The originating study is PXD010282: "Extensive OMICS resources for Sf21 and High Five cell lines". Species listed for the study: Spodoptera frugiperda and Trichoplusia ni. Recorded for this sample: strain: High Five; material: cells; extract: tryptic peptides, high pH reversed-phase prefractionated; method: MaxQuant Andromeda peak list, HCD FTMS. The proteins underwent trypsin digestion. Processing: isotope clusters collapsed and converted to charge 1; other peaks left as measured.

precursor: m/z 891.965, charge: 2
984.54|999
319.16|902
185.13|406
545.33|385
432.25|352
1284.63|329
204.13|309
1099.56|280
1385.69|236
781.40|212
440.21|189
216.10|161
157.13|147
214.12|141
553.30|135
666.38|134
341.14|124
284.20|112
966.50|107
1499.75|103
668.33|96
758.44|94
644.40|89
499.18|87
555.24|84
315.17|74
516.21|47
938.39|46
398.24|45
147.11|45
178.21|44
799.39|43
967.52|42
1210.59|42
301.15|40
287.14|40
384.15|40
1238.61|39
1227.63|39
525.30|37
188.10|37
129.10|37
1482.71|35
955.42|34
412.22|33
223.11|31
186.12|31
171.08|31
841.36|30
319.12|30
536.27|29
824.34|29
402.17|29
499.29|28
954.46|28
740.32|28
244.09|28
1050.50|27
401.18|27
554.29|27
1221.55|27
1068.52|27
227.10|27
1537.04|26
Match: LAVNTGQDPENVLIN[Deamidated]GK (prob. 99%)
Mods: deamidation on N15; Matched intensity: 82%; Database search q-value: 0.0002; Order taken from the database: L1-A2, P9-E10
Matched peaks: 147.11 is y1; 204.13 is y2; 319.16 is y3; 432.25 is y4; 545.33 is y5; 644.40 is y6; 758.44 is y7; 984.54 is y9; 1099.56 is y10; 1227.63 is y11; 1284.63 is y12; 1385.69 is y13; 1499.75 is y14; 185.13 is b2; 284.20 is b3; 398.24 is b4; 499.29 is b5; 799.39 is b8; 1238.61 is b12; 129.10 is y1-H2O; 186.12 is y2-H2O; 301.15 is y3-H2O; 967.52 is y9-NH3; 1210.59 is y11-NH3; 1482.71 is y14-NH3; 157.13 is a2; 188.10 is int(NT-CO); 214.12 is int(VN); 216.10 is int(NT); 227.10 is int(PE); 244.09 is int(QD); 287.14 is int(TGQ); 315.17 is int(VNT); 401.18 is int(NTGQ); 440.21 is int(PENV); 553.30 is int(PENVL); 666.38 is int(PENVLI)